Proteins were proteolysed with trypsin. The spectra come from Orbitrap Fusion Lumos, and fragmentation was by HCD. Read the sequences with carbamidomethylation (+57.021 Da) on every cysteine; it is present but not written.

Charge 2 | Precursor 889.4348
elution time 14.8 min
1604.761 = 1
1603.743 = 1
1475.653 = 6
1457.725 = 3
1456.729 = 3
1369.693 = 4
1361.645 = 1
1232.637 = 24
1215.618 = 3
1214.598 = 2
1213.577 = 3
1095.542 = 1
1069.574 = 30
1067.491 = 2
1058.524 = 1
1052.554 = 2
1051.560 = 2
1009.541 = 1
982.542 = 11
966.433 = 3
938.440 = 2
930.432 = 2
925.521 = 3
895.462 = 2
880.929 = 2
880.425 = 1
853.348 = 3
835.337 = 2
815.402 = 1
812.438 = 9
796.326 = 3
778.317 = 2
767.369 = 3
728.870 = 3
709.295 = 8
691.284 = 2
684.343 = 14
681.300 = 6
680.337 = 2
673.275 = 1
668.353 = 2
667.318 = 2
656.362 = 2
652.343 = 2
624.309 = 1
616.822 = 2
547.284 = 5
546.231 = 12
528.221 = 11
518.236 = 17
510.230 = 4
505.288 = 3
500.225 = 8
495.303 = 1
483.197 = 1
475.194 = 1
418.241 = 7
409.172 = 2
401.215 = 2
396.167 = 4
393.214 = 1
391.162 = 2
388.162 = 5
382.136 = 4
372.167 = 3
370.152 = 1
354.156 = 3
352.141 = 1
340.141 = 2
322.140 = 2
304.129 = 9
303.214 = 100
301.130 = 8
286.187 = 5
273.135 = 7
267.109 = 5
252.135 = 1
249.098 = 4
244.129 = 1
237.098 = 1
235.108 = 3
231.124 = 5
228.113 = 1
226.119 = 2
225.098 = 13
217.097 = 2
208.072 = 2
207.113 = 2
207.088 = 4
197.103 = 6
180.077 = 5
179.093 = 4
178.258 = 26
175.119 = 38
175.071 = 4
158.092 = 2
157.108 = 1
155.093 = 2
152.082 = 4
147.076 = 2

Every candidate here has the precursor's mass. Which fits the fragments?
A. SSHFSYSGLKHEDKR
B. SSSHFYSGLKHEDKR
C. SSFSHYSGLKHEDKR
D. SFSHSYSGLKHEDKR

C, which is SSFSHYSGLKHEDKR. Matched b and y ions per candidate: 19 for A, 19 for B, 24 for C and 22 for D.

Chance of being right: 99%
Peak labels: 147.08 a2+, 157.11 y1-H2O+, 158.09 y1-NH3+, 175.07 b2+, 175.12 y1+, 197.10 internal SH-CO, 207.09 internal SH-H2O, 207.11 internal SF-CO, 217.10 internal SF-H2O, 225.10 internal SH, 235.11 internal SF, 244.13 internal DK, 249.10 internal HE-H2O, 267.11 internal HE, 273.14 internal HY-CO, 286.19 y2-NH3+, 301.13 internal HY, 303.21 y2+, 304.13 b3-H2O+, 322.14 b3+, 354.16 internal FSH-H2O, 370.15 internal SHY-H2O, 372.17 internal FSH, 382.14 internal HED, 388.16 internal SHY, 391.16 b4-H2O+, 401.22 y3-NH3+, 409.17 b4+, 418.24 y3+, 475.19 internal SHYS, 510.23 internal KHED, 518.24 a5+, 528.22 b5-H2O+, 546.23 b5+, 547.28 y4+, 616.82 y10++, 667.32 y5-NH3+, 681.30 a6+, 684.34 y5+, 691.28 b6-H2O+, 709.30 b6+, 728.87 y12++, 778.32 b7-H2O+, 796.33 b7+, 812.44 y6+, 835.34 b8-H2O+, 853.35 b8+, 880.43 precursor-H2O++, 880.93 precursor-NH3++, 925.52 y7+, 938.44 a9+, 966.43 b9+, 982.54 y8+, 1051.56 y9-H2O+, 1052.55 y9-NH3+, 1069.57 y9+, 1213.58 b11-H2O+, 1215.62 y10-NH3+, 1232.64 y10+, 1369.69 y11+, 1456.73 y12+, 1457.73 y12+ 13C, 1475.65 b13+, 1603.74 b14+